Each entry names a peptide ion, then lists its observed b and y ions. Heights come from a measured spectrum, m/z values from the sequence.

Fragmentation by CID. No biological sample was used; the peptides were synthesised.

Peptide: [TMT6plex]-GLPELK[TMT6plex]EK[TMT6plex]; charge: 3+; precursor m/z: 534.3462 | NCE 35
Masse 287.192 Int. 110 (b1);
Masse 376.276 Int. 150 (y1);
Masse 400.276 Int. 310 (b2);
Masse 431.792 Int. 50 (y3++);
Masse 488.334 Int. 850 (y4++);
Masse 497.328 Int. 20 (b3);
Masse 505.318 Int. 90 (y2);
Masse 548.860 Int. 120 (b6++);
Masse 552.855 Int. 30 (y5++);
Masse 601.381 Int. 1000 (y6++);
Masse 613.381 Int. 150 (b7++);
Masse 626.371 Int. 280 (b4);
Masse 657.924 Int. 90 (y7++);
Masse 739.455 Int. 30 (b5);
Masse 862.576 Int. 20 (y3)

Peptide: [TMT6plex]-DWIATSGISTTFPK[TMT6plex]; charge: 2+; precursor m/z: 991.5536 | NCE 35
Masse 345.197 Int. 210 (b1);
Masse 376.276 Int. 100 (y1);
Masse 473.328 Int. 1000 (y2);
Masse 531.276 Int. 410 (b2);
Masse 583.835 Int. 20 (y9++);
Masse 620.397 Int. 230 (y3);
Masse 644.361 Int. 480 (b3);
Masse 715.398 Int. 450 (b4);
Masse 721.445 Int. 230 (y4);
Masse 816.445 Int. 250 (b5);
Masse 822.492 Int. 160 (y5);
Masse 903.477 Int. 180 (b6);
Masse 909.524 Int. 630 (y6);
Masse 960.499 Int. 370 (b7);
Masse 1022.608 Int. 80 (y7);
Masse 1073.583 Int. 490 (b8);
Masse 1079.630 Int. 350 (y8);
Masse 1160.615 Int. 170 (b9);
Masse 1166.662 Int. 330 (y9);
Masse 1261.663 Int. 70 (b10);
Masse 1267.710 Int. 380 (y10);
Masse 1338.747 Int. 480 (y11);
Masse 1362.710 Int. 90 (b11);
Masse 1451.831 Int. 120 (y12);
Masse 1509.779 Int. 210 (b12);
Masse 1637.910 Int. 160 (y13)

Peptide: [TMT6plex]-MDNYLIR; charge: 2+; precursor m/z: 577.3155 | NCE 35
Masse 175.119 Int. 160 (y1);
Masse 288.203 Int. 110 (y2);
Masse 361.211 Int. 60 (b1);
Masse 401.287 Int. 30 (y3);
Masse 476.238 Int. 910 (b2);
Masse 564.350 Int. 350 (y4);
Masse 590.281 Int. 120 (b3);
Masse 678.393 Int. 1000 (y5);
Masse 753.344 Int. 380 (b4);
Masse 793.420 Int. 120 (y6);
Masse 866.428 Int. 460 (b5);
Masse 979.512 Int. 330 (b6)

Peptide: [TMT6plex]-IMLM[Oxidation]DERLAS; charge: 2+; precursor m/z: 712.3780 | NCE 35
Masse 343.254 Int. 60 (b1);
Masse 446.272 Int. 70 (y4);
Masse 474.295 Int. 20 (b2);
Masse 567.796 Int. 110 (b7++);
Masse 575.315 Int. 1000 (y5);
Masse 587.379 Int. 40 (b3);
Masse 624.338 Int. 70 (b8++);
Masse 659.857 Int. 210 (b9++);
Masse 690.342 Int. 50 (y6);
Masse 734.414 Int. 20 (b4);
Masse 849.441 Int. 680 (b5);
Masse 950.461 Int. 10 (y8);
Masse 978.484 Int. 50 (b6);
Masse 1081.502 Int. 60 (y9)

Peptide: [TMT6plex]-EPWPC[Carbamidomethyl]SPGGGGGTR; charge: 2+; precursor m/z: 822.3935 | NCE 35
Masse 359.213 Int. 390 (b1);
Masse 456.266 Int. 70 (b2);
Masse 501.725 Int. 40 (y11++);
Masse 504.252 Int. 10 (y6);
Masse 561.274 Int. 10 (y7);
Masse 594.764 Int. 20 (y12++);
Masse 642.345 Int. 340 (b3);
Masse 643.291 Int. 100 (y13++);
Masse 658.327 Int. 150 (y8);
Masse 739.398 Int. 10 (b4);
Masse 745.359 Int. 100 (y9);
Masse 899.428 Int. 50 (b5);
Masse 905.389 Int. 40 (y10);
Masse 986.460 Int. 110 (b6);
Masse 1002.442 Int. 800 (y11);
Masse 1140.535 Int. 10 (b8);
Masse 1188.521 Int. 40 (y12);
Masse 1197.556 Int. 10 (b9);
Masse 1254.578 Int. 10 (b10);
Masse 1285.574 Int. 1000 (y13);
Masse 1469.668 Int. 20 (b13)

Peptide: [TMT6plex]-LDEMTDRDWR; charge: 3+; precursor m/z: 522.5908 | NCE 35
Masse 175.119 Int. 10 (y1);
Masse 316.667 Int. 50 (y4++);
Masse 343.254 Int. 10 (b1);
Masse 361.198 Int. 670 (y2);
Masse 458.281 Int. 80 (b2);
Masse 490.224 Int. 60 (y7++);
Masse 545.774 Int. 30 (b7++);
Masse 554.746 Int. 60 (y8++);
Masse 587.324 Int. 40 (b3);
Masse 603.287 Int. 1000 (b8++);
Masse 612.259 Int. 20 (y9++);
Masse 696.327 Int. 20 (b9++);
Masse 718.364 Int. 10 (b4);
Masse 934.439 Int. 20 (b6)

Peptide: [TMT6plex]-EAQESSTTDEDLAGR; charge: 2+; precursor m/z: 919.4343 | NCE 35
Masse 303.178 Int. 30 (y3);
Masse 359.213 Int. 260 (b1);
Masse 416.262 Int. 800 (y4);
Masse 430.250 Int. 200 (b2);
Masse 531.289 Int. 220 (y5);
Masse 532.746 Int. 40 (y10++);
Masse 558.308 Int. 330 (b3);
Masse 660.331 Int. 900 (y6);
Masse 687.351 Int. 510 (b4);
Masse 740.332 Int. 10 (y14++);
Masse 774.383 Int. 260 (b5);
Masse 775.358 Int. 150 (y7);
Masse 861.415 Int. 150 (b6);
Masse 876.406 Int. 90 (y8);
Masse 962.463 Int. 130 (b7);
Masse 977.453 Int. 130 (y9);
Masse 1063.510 Int. 90 (b8);
Masse 1064.485 Int. 230 (y10);
Masse 1151.517 Int. 540 (y11);
Masse 1178.537 Int. 1000 (b9);
Masse 1280.560 Int. 220 (y12);
Masse 1307.580 Int. 180 (b10);
Masse 1408.619 Int. 90 (y13);
Masse 1422.607 Int. 830 (b11);
Masse 1479.656 Int. 310 (y14);
Masse 1535.691 Int. 80 (b12);
Masse 1606.728 Int. 60 (b13);
Masse 1663.750 Int. 90 (b14)

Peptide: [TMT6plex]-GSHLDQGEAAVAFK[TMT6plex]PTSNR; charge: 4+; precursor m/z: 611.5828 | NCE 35
Masse 256.145 Int. 110 (b3++);
Masse 287.192 Int. 30 (b1);
Masse 312.687 Int. 110 (b4++);
Masse 370.200 Int. 830 (b5++);
Masse 374.224 Int. 40 (b2);
Masse 376.194 Int. 40 (y3);
Masse 434.230 Int. 500 (b6++);
Masse 440.593 Int. 40 (y10+++);
Masse 462.740 Int. 260 (b7++);
Masse 464.272 Int. 10 (y11+++);
Masse 466.280 Int. 110 (y6++);
Masse 507.286 Int. 10 (y12+++);
Masse 511.283 Int. 460 (b3);
Masse 526.293 Int. 10 (y13+++);
Masse 527.262 Int. 480 (b8++);
Masse 539.814 Int. 390 (y7++);
Masse 562.780 Int. 1000 (b9++);
Masse 568.979 Int. 50 (y14+++);
Masse 574.294 Int. 310 (y5);
Masse 575.333 Int. 780 (y8++);
Masse 598.299 Int. 650 (b10++);
Masse 624.012 Int. 140 (b14+++);
Masse 624.367 Int. 430 (b4);
Masse 645.016 Int. 50 (y16+++);
Masse 647.833 Int. 210 (b11++);
Masse 660.385 Int. 750 (y10++);
Masse 683.352 Int. 140 (b12++);
Masse 690.046 Int. 10 (b16+++);
Masse 690.703 Int. 30 (y17+++);
Masse 695.904 Int. 970 (y11++);
Masse 739.394 Int. 160 (b5);
Masse 756.886 Int. 40 (b13++);
Masse 760.425 Int. 320 (y12++);
Masse 788.936 Int. 920 (y13++);
Masse 852.965 Int. 470 (y14++);
Masse 867.452 Int. 10 (b6);
Masse 910.479 Int. 390 (y15++);
Masse 924.474 Int. 20 (b7);
Masse 935.515 Int. 10 (b14++);
Masse 967.021 Int. 20 (y16++)

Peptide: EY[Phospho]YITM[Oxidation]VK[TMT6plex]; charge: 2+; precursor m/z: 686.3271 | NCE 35
Masse 362.217 Int. 40 (y4++);
Masse 373.080 Int. 70 (b2);
Masse 376.276 Int. 1000 (y1);
Masse 418.759 Int. 10 (y5++);
Masse 475.344 Int. 860 (y2);
Masse 500.291 Int. 110 (y6++);
Masse 536.143 Int. 100 (b3);
Masse 621.806 Int. 110 (y7++);
Masse 622.380 Int. 570 (y3);
Masse 649.227 Int. 240 (b4);
Masse 723.427 Int. 920 (y4);
Masse 750.275 Int. 60 (b5);
Masse 836.511 Int. 210 (y5);
Masse 897.310 Int. 230 (b6);
Masse 996.378 Int. 360 (b7);
Masse 999.575 Int. 170 (y6)

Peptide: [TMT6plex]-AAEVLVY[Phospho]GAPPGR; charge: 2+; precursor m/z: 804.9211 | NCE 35
Masse 301.207 Int. 140 (b1);
Masse 329.193 Int. 80 (y3);
Masse 372.244 Int. 160 (b2);
Masse 399.171 Int. 20 (y7++);
Masse 426.246 Int. 950 (y4);
Masse 448.705 Int. 10 (y8++);
Masse 497.283 Int. 70 (y5);
Masse 501.287 Int. 620 (b3);
Masse 505.247 Int. 20 (y9++);
Masse 554.305 Int. 210 (y6);
Masse 554.781 Int. 50 (y10++);
Masse 600.355 Int. 590 (b4);
Masse 619.302 Int. 30 (y11++);
Masse 713.440 Int. 590 (b5);
Masse 797.334 Int. 160 (y7);
Masse 812.508 Int. 290 (b6);
Masse 896.403 Int. 310 (y8);
Masse 1009.487 Int. 530 (y9);
Masse 1055.538 Int. 200 (b7);
Masse 1108.555 Int. 340 (y10);
Masse 1112.559 Int. 230 (b8);
Masse 1183.596 Int. 1000 (b9);
Masse 1237.598 Int. 60 (y11);
Masse 1280.649 Int. 40 (b10);
Masse 1308.635 Int. 230 (y12);
Masse 1377.702 Int. 10 (b11);
Masse 1434.723 Int. 70 (b12)

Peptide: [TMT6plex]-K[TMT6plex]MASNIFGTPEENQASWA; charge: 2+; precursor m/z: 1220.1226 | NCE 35
Masse 562.262 Int. 10 (y5);
Masse 587.428 Int. 80 (b1);
Masse 676.305 Int. 10 (y6);
Masse 704.905 Int. 60 (b9++);
Masse 718.469 Int. 60 (b2);
Masse 789.506 Int. 80 (b3);
Masse 805.348 Int. 10 (y7);
Masse 817.952 Int. 50 (b11++);
Masse 876.538 Int. 50 (b4);
Masse 882.474 Int. 100 (b12++);
Masse 939.495 Int. 130 (b13++);
Masse 990.581 Int. 220 (b5);
Masse 1003.524 Int. 510 (b14++);
Masse 1031.443 Int. 430 (y9);
Masse 1039.043 Int. 670 (b15++);
Masse 1082.559 Int. 360 (b16++);
Masse 1103.665 Int. 440 (b6);
Masse 1132.491 Int. 40 (y10);
Masse 1175.599 Int. 130 (b17++);
Masse 1189.512 Int. 90 (y11);
Masse 1250.733 Int. 430 (b7);
Masse 1307.755 Int. 190 (b8);
Masse 1336.580 Int. 60 (y12);
Masse 1408.802 Int. 1000 (b9);
Masse 1634.898 Int. 90 (b11);
Masse 1763.940 Int. 100 (b12);
Masse 1877.983 Int. 30 (b13)

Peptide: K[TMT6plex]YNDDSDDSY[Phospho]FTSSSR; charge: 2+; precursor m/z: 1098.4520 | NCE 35
Masse 436.215 Int. 40 (y4);
Masse 507.700 Int. 10 (y8++);
Masse 521.328 Int. 130 (b2);
Masse 537.263 Int. 60 (y5);
Masse 591.759 Int. 10 (b8++);
Masse 635.371 Int. 80 (b3);
Masse 666.243 Int. 10 (y11++);
Masse 684.331 Int. 80 (y6);
Masse 723.756 Int. 20 (y12++);
Masse 750.398 Int. 920 (b4);
Masse 756.790 Int. 30 (b10++);
Masse 781.270 Int. 10 (y13++);
Masse 830.324 Int. 30 (b11++);
Masse 838.291 Int. 40 (y14++);
Masse 865.425 Int. 1000 (b5);
Masse 880.848 Int. 60 (b12++);
Masse 919.823 Int. 90 (y15++);
Masse 924.364 Int. 50 (b13++);
Masse 927.361 Int. 240 (y7);
Masse 952.457 Int. 90 (b6);
Masse 1011.396 Int. 100 (b15++);
Masse 1014.393 Int. 980 (y8);
Masse 1067.484 Int. 940 (b7);
Masse 1129.420 Int. 630 (y9);
Masse 1182.511 Int. 780 (b8);
Masse 1244.447 Int. 60 (y10);
Masse 1269.543 Int. 60 (b9);
Masse 1331.479 Int. 830 (y11);
Masse 1446.506 Int. 430 (y12);
Masse 1512.573 Int. 20 (b10);
Masse 1561.533 Int. 70 (y13);
Masse 1659.641 Int. 70 (b11);
Masse 1675.576 Int. 90 (y14);
Masse 1760.689 Int. 10 (b12);
Masse 1838.639 Int. 20 (y15)

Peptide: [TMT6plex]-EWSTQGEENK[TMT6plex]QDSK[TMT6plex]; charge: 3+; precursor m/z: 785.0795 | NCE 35
Masse 359.213 Int. 140 (b1);
Masse 376.276 Int. 70 (y1);
Masse 463.308 Int. 530 (y2);
Masse 532.329 Int. 70 (y5++);
Masse 545.292 Int. 70 (b2);
Masse 578.335 Int. 80 (y3);
Masse 632.324 Int. 70 (b3);
Masse 653.872 Int. 190 (y7++);
Masse 706.393 Int. 90 (y4);
Masse 718.393 Int. 30 (y8++);
Masse 733.372 Int. 110 (b4);
Masse 746.904 Int. 110 (y9++);
Masse 810.933 Int. 90 (y10++);
Masse 824.423 Int. 120 (b10++);
Masse 861.430 Int. 190 (b5);
Masse 888.452 Int. 90 (b11++);
Masse 904.973 Int. 180 (y12++);
Masse 918.452 Int. 20 (b6);
Masse 945.965 Int. 1000 (b12++);
Masse 989.481 Int. 70 (b13++);
Masse 998.013 Int. 360 (y13++);
Masse 1047.495 Int. 100 (b7);
Masse 1063.651 Int. 40 (y5);
Masse 1176.537 Int. 80 (b8);
Masse 1177.694 Int. 60 (y6);
Masse 1290.580 Int. 20 (b9);
Masse 1492.801 Int. 10 (y9)